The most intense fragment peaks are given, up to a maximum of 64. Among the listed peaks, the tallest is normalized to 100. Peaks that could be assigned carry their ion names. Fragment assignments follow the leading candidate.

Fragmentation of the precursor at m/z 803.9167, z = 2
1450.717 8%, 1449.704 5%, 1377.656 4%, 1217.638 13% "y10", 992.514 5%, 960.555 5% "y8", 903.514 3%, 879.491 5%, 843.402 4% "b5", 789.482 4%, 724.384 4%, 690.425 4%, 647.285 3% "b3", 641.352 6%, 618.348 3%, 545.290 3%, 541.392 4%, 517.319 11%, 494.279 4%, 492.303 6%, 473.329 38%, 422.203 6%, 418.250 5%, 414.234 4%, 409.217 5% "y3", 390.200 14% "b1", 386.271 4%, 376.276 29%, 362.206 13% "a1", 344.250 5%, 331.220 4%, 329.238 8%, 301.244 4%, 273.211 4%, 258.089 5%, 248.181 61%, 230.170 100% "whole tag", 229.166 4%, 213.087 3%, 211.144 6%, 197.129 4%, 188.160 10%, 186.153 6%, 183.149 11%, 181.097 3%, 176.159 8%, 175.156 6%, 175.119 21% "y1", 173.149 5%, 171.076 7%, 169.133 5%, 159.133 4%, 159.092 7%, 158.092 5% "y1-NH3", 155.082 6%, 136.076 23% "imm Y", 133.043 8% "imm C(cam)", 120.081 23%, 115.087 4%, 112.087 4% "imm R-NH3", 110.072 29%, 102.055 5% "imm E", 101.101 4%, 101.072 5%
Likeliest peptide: [+229.1629]-C[+57.0215]PC[+57.0215]PVLLEYAR
Est. probability: 98%
Close rivals: none found
Mods: a TMT 6/10/11-plex tag on the N-terminus, carbamidomethylation on C1 and carbamidomethylation on C3; Theoretical neutral mass: 1605.8210 Da; Backbone bonds with an ion: 5 of 10; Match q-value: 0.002; Protein: von Willebrand factor (VWF, P80012); Protein positions: 262-272; Organism: Bos taurus; Stretches of unproven order: P2-C3, P4-V5, L6-E8, Y9-A10

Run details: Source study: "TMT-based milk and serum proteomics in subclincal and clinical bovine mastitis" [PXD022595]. Source species: Bos taurus. Recorded for this sample: material: serum. Digestion enzyme: trypsin. What were the spectra measured on? Q Exactive.